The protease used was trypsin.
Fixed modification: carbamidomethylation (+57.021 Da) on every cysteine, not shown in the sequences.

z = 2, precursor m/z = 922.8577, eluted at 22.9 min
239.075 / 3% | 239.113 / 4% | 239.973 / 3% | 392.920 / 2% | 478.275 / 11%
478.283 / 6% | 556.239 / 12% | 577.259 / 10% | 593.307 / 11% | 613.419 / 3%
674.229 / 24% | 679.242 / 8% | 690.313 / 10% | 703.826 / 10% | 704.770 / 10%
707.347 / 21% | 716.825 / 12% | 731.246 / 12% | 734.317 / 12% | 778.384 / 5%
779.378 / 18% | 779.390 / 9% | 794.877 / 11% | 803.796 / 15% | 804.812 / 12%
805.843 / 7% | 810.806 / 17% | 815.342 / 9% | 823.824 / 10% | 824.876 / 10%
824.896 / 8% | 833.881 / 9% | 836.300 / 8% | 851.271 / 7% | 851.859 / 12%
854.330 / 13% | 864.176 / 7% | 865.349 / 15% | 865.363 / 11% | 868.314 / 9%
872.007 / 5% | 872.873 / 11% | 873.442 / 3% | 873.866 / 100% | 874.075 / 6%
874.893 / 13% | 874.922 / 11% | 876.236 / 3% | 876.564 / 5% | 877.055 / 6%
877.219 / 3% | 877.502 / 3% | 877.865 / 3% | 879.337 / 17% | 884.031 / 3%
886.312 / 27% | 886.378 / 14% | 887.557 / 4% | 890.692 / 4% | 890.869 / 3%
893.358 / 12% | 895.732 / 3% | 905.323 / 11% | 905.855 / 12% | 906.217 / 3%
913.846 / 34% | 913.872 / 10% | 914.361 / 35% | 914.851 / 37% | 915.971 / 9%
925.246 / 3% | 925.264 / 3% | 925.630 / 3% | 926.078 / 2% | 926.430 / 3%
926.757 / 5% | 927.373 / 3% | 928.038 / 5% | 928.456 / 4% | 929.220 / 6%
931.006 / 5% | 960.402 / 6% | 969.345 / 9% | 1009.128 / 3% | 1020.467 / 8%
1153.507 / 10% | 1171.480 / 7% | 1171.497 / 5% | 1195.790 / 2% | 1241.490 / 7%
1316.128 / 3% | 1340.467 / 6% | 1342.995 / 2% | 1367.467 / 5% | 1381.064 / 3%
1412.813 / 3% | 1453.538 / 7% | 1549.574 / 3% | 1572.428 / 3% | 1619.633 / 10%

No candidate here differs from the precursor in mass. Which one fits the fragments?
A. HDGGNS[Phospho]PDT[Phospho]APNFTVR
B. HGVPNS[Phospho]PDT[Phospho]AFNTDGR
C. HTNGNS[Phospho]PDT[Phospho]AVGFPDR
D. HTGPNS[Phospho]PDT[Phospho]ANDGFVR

Candidate D: HTGPNS[Phospho]PDT[Phospho]ANDGFVR.

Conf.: 98%
What each peak is:
478.28,y4
593.31,y5 +D
707.35,y6 +N
778.38,y7 +A
1171.48,y10 +PDT[Phospho]
1549.57,y13 +PNS[Phospho]
803.80,y14^2+ +G
854.33,y15^2+ +T
239.11,b2 +HT
674.23,b6
886.31,b8 +PD
690.31,y6-NH3
969.35,b9-H3PO4
873.87,parent-H3PO4^2+
913.85,parent-H2O^2+